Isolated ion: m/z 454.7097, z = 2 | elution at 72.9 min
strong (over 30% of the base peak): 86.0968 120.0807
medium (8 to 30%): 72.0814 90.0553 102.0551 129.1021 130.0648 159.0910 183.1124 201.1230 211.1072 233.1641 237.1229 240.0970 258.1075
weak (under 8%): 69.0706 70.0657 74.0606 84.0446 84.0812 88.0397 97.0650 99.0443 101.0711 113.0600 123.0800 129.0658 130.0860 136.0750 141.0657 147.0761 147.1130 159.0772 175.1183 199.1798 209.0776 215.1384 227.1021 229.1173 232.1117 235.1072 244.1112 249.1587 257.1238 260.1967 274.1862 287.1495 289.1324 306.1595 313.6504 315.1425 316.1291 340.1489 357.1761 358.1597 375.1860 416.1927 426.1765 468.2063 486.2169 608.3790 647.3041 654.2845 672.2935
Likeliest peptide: EVEQWFA
Assignment confidence: very likely
Mods: none
Precursor error: -3.0 ppm
Share of listed intensity explained: 55%
Backbone bonds with an ion: 5 of 6
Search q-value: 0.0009
Observed mass: 907.405 Da
Specificity: one end was not made by the enzyme
Order taken from the database: E1-V2
Annotation: 90.0553 y1+, 237.1229 y2+, 229.1173 b2+, 358.1597 b3+, 486.2169 b4+, 672.2935 b5+, 211.1072 b2-H2O+, 340.1489 b3-H2O+, 468.2063 b4-H2O+, 654.2845 b5-H2O+, 102.0551 a1+, 201.1230 a2+, 240.0970 internal EQ-H2O, 258.1075 internal EQ, 287.1495 internal QW-CO, 315.1425 internal QW, 357.1761 internal VEQ, 72.0814 imm(V), 84.0446 imm(E-H2O), 101.0711 imm(Q), 120.0807 imm(F), 159.0910 imm(W)

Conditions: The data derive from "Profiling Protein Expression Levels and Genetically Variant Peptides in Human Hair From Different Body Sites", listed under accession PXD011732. The analysed material came from Homo sapiens. The sample was digested using trypsin. MS/MS on Q Exactive, fragmentation by HCD.